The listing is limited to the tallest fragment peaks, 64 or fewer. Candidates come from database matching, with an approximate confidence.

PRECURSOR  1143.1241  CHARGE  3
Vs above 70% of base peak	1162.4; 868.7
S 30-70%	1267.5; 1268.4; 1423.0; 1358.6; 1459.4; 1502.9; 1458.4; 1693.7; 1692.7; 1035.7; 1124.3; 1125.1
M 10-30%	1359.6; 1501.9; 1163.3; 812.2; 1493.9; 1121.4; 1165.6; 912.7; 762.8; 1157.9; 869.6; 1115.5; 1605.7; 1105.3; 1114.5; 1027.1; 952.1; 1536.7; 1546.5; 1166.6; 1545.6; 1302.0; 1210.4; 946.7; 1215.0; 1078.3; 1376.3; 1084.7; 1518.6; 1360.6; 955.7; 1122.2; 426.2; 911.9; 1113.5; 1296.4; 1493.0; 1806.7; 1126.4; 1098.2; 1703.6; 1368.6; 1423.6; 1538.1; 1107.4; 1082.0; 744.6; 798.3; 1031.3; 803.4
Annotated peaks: 1423.0 is b23++, 1458.4 is b24++, 1501.9 is b25++, 1157.9 is b19++, 1114.5 is y9, 1545.6 is y25++ or b26++, 1215.0 is y20++, 1376.3 is y22++, 426.2 is y3, 1296.4 is y21++
Candidate: VSC[+47.9847]HTTC[+57.0215]YRPTC[+57.0215]VISSC[+57.0215]PRPLC[+57.0215]C[+57.0215]ASSC[+57.0215]C[+57.0215]
Chance of being right: 35%
Other possibilities: other (65%)

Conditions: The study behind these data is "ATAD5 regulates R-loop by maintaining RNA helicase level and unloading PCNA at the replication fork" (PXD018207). Organism(s): Homo sapiens. The enzyme used for digestion was trypsin. Acquired on Orbitrap Fusion Lumos with CID. Low-resolution MS/MS; allow 0.5 m/z on fragment masses.